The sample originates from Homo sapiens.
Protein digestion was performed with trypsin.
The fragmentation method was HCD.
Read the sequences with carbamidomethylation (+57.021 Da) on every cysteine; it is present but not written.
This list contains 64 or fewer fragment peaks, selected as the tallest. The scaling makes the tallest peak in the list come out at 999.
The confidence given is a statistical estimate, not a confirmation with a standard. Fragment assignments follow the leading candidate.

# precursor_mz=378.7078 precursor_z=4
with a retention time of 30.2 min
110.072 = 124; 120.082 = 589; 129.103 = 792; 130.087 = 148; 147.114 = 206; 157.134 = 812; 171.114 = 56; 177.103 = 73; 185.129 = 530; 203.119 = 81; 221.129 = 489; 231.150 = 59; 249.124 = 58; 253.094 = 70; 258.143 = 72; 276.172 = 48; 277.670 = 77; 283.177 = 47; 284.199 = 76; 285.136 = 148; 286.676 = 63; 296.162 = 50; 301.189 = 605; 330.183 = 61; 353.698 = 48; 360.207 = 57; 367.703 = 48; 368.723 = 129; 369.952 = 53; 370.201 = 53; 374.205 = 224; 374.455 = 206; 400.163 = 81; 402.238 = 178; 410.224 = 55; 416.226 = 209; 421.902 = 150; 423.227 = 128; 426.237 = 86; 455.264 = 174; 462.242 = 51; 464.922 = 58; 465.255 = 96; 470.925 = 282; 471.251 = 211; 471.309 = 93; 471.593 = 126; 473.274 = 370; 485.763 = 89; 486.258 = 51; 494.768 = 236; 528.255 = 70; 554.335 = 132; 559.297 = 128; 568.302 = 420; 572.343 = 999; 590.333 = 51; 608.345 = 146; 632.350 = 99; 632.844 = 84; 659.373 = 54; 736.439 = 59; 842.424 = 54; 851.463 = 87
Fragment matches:
110.07 imm H
120.08 imm F
129.10 y1-H2O
130.09 y1-NH3
147.11 y1
221.13 a2
249.12 b2
258.14 y2-H2O
296.16 y5-NH3 2+
330.18 y8 3+
360.21 y6-NH3 2+
368.72 y6 2+
374.21 precursor-H2O 4+
374.46 precursor-NH3 4+
400.16 FHD internal
421.90 y10 3+
423.23 y3
426.24 y7 2+
470.93 y11 3+
485.76 y8-H2O 2+
486.26 y8-NH3 2+
494.77 y8 2+
559.30 y9-H2O 2+
568.30 y9 2+
590.33 y5-H2O
608.35 y5
632.35 y10 2+
736.44 y6
851.46 y7
Leading candidate: TFKFHDKGKFEK [99%]
Mods: none | Formula: C72H106N18O18 | Share of listed intensity explained: 47% | Source protein: U4/U6 small nuclear ribonucleoprotein Prp3 (PRPF3, O43395) | Location: 326-337 | Order taken from the database: G8-K9, F10-E11